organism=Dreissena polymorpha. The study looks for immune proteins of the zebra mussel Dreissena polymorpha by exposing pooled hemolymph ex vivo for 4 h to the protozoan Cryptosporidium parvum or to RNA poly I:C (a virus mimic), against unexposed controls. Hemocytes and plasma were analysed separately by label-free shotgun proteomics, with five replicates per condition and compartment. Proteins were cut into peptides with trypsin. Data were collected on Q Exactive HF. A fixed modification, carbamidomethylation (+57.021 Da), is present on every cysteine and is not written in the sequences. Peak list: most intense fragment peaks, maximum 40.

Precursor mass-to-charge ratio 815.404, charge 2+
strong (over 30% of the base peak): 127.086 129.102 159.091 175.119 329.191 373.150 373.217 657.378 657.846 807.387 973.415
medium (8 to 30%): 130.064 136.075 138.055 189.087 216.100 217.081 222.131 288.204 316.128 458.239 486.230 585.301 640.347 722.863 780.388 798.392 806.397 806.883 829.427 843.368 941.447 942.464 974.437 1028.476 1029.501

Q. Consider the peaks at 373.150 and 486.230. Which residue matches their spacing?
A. Peak-to-peak difference 113.080; matches leucine or isoleucine (L/I), residue mass 113.084.

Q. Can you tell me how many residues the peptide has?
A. It contains 14 residues.

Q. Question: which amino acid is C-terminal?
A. R = arginine.

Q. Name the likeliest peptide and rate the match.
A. WEGLVSEGDQRPTR, 99%

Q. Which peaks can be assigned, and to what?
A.
* 175.119 = y1
* 373.217 = y3
* 657.378 = y5
* 829.427 = y7
* 657.846 = y12(2+)
* 316.128 = b2
* 373.150 = b3
* 486.230 = b4
* 585.301 = b5
* 973.415 = b9
* 640.347 = y5-17
* 941.447 = y8-17
* 1028.476 = y9-17
* 458.239 = a4
* 806.397 = precursor-18(2+)
* 806.883 = precursor-17(2+)
* 189.087 = SE-28 internal
* 217.081 = SE internal
* 159.091 = imm(W)

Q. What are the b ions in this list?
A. b2, b3, b4, b5 and b9.

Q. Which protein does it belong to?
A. RNA helicase (DPMN_135998, A0A9D4JDD9), residues 203 to 216.